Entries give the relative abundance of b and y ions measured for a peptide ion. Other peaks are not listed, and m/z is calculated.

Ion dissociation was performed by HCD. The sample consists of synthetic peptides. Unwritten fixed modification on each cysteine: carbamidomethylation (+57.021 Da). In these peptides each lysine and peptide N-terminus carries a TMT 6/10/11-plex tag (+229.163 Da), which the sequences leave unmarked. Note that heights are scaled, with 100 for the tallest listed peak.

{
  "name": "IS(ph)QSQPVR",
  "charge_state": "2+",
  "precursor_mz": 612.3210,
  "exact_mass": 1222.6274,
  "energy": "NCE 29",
  "mzs": [175.119, 343.254, 371.240, 499.299, 510.253, 586.331, 714.389, 853.402, 1049.523],
  "intensities": [100, 28, 93, 21, 20, 28, 53, 32, 19],
  "ion": ["y1", "b1", "y3", "y4", "b2", "y5", "y6", "b5", "b7"]
}

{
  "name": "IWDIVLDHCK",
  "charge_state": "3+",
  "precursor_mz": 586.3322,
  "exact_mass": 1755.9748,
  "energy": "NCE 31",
  "mzs": [337.186, 343.254, 376.276, 394.700, 451.242, 500.776, 529.334, 536.306, 557.318, 611.345, 644.361, 673.365, 691.360, 707.871, 757.445, 788.392, 856.513, 901.476, 969.597, 1000.545, 1084.624],
  "intensities": [90, 12, 46, 41, 35, 12, 3, 100, 37, 21, 72, 43, 11, 14, 85, 41, 61, 27, 21, 3, 64],
  "ion": ["y3++", "b1", "y1", "y4++", "y5++", "y6++", "b2", "y2", "y7++", "b8++", "b3", "y3", "b9++", "y9++", "b4", "y4", "b5", "y5", "b6", "y6", "b7"]
}

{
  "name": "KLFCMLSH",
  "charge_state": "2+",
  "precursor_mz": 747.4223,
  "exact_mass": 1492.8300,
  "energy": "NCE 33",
  "mzs": [156.077, 243.109, 356.193, 504.309, 569.829, 587.428, 626.372, 669.888, 847.581, 1007.611, 1138.652, 1251.736, 1338.768],
  "intensities": [100, 25, 3, 20, 28, 10, 17, 20, 3, 3, 7, 10, 13],
  "ion": ["y1", "y2", "y3", "b4++", "b5++", "b1", "b6++", "b7++", "b3", "b4", "b5", "b6", "b7"]
}

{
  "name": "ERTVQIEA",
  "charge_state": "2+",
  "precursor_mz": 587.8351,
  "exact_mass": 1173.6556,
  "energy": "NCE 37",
  "mzs": [219.098, 332.182, 358.219, 359.213, 422.248, 478.790, 515.314, 543.311, 616.362, 715.430, 843.489, 956.573],
  "intensities": [6, 4, 10, 4, 100, 34, 4, 85, 2, 10, 27, 5],
  "ion": ["y2", "y3", "b4++", "b1", "b5++", "b6++", "b2", "b7++", "b3", "b4", "b5", "b6"]
}

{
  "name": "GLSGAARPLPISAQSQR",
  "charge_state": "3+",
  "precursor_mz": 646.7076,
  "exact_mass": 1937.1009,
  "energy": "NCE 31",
  "mzs": [175.119, 421.756, 443.741, 526.824, 615.366, 631.893, 675.409, 676.337, 686.403, 710.927, 769.924, 774.957, 818.473, 826.466, 882.502, 886.474, 1096.611],
  "intensities": [25, 100, 17, 17, 25, 17, 17, 8, 8, 25, 17, 33, 17, 17, 33, 58, 75],
  "ion": ["y1", "b7++", "y8++", "b9++", "b5", "b11++", "b12++", "y6", "b6", "b13++", "y15++", "b14++", "b15++", "y16++", "b16++", "y8", "y10"]
}